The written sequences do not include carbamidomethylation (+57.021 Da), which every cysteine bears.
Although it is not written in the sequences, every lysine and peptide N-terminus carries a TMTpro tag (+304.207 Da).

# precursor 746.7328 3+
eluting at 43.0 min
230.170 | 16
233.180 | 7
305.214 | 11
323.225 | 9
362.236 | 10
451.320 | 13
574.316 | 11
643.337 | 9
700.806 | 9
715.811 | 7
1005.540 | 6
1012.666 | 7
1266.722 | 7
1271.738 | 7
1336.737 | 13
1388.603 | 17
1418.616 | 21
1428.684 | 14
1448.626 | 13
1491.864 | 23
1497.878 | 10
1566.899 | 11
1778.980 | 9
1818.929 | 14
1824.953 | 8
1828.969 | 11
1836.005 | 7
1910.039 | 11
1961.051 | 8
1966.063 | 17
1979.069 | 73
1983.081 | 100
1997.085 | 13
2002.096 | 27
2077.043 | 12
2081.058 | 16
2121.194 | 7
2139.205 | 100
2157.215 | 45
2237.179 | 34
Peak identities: cleaved tag 305.214 | b1 362.236 | y1 451.320 | b3 574.316 | b4-H3PO4 643.337 | y3 1012.666 | y8 1497.878 | y9-H3PO4 1566.899 | y11-H3PO4 1778.980
Likeliest peptide: GPDS[Phospho]GAEVEKEK
Confidence: more likely than not, 80%
Alternative assignments: none found

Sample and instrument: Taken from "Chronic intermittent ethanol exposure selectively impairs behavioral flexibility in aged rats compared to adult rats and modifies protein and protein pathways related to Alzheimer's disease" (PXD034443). The sample derives from Rattus norvegicus. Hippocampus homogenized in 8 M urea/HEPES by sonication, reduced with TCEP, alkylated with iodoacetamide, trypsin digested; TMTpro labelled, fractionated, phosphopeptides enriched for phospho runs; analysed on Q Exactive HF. Sample conditions: material: hippocampus; time: young adult (8 weeks old at start); tmt mix: ethanol gavage and water gavage rats; fraction: 14. Proteolysis was carried out with trypsin. Instrument: Q Exactive HF.